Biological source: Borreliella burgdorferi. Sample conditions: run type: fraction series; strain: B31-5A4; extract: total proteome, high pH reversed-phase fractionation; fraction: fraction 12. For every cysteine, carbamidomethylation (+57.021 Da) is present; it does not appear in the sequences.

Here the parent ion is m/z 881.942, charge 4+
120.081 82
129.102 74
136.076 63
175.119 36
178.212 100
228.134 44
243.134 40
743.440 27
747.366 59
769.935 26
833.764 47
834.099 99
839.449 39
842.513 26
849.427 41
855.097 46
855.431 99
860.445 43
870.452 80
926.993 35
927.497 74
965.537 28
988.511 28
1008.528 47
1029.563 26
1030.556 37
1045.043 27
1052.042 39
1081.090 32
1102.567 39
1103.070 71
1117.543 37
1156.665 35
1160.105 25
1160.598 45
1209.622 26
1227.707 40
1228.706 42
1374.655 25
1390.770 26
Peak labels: nothing assigned
Candidate sequences: unassigned